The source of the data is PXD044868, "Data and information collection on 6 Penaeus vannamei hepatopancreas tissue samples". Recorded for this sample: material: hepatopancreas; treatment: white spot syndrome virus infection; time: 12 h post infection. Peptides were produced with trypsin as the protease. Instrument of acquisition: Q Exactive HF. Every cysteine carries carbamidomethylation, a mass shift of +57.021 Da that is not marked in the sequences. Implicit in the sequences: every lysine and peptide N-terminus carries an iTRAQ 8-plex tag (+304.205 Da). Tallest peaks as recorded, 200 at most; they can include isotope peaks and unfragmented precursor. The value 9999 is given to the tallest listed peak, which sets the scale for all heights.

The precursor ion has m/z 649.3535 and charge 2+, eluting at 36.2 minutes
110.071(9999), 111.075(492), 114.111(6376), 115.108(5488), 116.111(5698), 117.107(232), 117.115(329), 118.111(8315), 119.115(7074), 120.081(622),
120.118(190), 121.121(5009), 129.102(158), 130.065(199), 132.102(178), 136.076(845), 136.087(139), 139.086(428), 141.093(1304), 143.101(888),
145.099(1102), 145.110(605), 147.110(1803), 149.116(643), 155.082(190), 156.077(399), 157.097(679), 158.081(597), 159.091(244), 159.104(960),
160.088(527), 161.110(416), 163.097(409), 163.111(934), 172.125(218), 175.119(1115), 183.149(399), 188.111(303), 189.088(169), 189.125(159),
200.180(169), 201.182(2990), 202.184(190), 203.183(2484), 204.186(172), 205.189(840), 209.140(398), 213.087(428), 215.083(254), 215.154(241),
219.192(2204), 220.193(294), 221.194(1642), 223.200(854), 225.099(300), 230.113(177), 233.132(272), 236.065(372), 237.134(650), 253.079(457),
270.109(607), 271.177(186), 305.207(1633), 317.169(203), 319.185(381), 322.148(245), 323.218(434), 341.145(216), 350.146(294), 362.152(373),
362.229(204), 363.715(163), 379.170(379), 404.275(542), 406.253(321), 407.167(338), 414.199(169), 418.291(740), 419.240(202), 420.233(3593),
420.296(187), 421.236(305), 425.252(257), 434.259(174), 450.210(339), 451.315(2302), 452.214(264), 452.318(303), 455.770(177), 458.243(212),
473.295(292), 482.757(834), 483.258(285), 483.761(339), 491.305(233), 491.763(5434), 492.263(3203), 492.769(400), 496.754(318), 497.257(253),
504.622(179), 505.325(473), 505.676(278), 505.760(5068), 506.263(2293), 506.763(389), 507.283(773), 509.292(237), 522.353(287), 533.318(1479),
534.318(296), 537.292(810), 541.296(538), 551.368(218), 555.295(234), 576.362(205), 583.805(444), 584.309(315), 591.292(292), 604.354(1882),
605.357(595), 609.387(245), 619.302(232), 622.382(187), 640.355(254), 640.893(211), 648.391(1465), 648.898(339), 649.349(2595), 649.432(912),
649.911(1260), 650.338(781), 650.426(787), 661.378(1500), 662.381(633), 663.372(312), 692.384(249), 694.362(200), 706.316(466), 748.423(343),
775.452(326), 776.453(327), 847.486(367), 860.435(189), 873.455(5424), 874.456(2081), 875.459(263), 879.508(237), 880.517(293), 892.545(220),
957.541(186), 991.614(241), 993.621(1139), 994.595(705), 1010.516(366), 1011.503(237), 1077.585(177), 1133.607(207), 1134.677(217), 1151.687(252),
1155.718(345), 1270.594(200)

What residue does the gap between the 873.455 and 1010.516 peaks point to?
Spacing 137.061 -> histidine (H), residue mass 137.059.

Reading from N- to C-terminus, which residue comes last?
Leucine or isoleucine (L/I)

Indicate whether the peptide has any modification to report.
No.

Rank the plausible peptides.
DIAGPDHVGL
P(correct): 99%

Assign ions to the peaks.
110.07 → H immonium
111.08 → H immonium M+1
114.11 → tag reporter
115.11 → tag reporter
116.11 → tag reporter
117.11 → tag reporter
117.12 → tag reporter
118.11 → tag reporter
119.12 → tag reporter
120.12 → tag reporter
121.12 → tag reporter
132.10 → y1
189.13 → y2
270.11 → GPD internal
341.15 → AGPD internal
350.15 → PDH internal
407.17 → GPDH internal
420.23 → b1
421.24 → b1 M+1
425.25 → y4
496.75 → b7-H2O^2
497.26 → b7-H2O^2 M+1
505.33 → a2
505.76 → b7^2
506.26 → b7^2 M+1
506.76 → b7^2 M+2
533.32 → b2
534.32 → b2 M+1
555.30 → b8^2
576.36 → a3
583.81 → b9^2
584.31 → b9^2 M+1
604.35 → b3
605.36 → b3 M+1
640.36 → p-H2O^2
649.35 → p^2
661.38 → b4
662.38 → b4 M+1
873.46 → b6
874.46 → b6 M+1
875.46 → b6 M+2
1010.52 → b7

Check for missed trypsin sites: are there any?
No missed sites.